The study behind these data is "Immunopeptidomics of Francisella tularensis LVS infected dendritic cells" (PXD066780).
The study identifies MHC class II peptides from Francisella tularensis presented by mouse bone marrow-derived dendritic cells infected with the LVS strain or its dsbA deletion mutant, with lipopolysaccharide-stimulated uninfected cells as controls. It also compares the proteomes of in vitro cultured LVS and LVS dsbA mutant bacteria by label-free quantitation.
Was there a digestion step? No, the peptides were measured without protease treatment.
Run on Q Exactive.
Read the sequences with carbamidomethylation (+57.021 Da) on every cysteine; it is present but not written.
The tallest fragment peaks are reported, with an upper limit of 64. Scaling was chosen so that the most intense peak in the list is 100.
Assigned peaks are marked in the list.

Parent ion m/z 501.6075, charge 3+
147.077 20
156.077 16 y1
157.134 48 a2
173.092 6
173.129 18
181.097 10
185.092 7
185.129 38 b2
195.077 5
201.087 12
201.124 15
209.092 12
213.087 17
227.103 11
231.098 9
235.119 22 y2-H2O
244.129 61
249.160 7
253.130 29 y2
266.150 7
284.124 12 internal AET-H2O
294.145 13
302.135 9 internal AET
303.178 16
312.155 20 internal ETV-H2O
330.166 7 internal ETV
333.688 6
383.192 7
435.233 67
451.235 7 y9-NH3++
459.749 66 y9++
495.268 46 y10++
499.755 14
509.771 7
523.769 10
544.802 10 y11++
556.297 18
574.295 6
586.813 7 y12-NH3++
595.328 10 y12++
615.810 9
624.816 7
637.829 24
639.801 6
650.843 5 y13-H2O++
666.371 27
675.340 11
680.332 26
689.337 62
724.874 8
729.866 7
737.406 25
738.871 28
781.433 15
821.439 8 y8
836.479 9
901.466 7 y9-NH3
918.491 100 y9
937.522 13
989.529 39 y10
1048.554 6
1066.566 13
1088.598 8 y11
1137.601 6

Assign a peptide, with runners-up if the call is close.
LAETVAPAVRGANPH [99%]

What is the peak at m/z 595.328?
The ion y12++ accounts for m/z 595.328: the last 12 residues (TVAPAVRGANPH), charge 2+.

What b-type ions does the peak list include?
b2.